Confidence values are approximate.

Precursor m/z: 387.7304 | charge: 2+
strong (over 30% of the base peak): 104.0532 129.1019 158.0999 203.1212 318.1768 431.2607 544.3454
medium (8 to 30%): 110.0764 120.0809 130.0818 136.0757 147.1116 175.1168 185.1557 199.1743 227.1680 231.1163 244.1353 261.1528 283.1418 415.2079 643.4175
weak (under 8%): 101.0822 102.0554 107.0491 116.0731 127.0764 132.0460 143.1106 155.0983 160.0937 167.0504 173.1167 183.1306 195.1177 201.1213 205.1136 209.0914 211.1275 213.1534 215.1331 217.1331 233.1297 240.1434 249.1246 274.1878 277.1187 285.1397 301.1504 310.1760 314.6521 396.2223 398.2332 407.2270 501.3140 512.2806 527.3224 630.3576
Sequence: MVILGNK (confidence 0.99)
Mods: none | Molecular formula: C34H63N9O9S | Calculated mass: 773.4469 Da | Cleavages seen: 6 of 6 | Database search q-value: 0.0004 | Precursor neutral mass: 773.446 Da
Peaks accounted for:
ion	m/z
imm M	104.0532
y1-H2O	129.1019
y1	147.1116
a2	203.1212
b2	231.1163
y2	261.1528
y3-NH3	301.1504
y3	318.1768
y4	431.2607
y5-NH3	527.3224
y5	544.3454
y6	643.4175

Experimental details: Origin (species): Campylobacter jejuni subsp. jejuni 81116. Recorded for this sample: strain: 81116; genome: CP000814; material: cells; extract: periplasmic proteins (osmotic shock, TCA precipitation); medium: BHI with 5% fetal bovine serum; time: 16-18 h; setting: microaerobic, 37 °C. Proteolysis was carried out with trypsin. Mass spectrometer used: Q Exactive.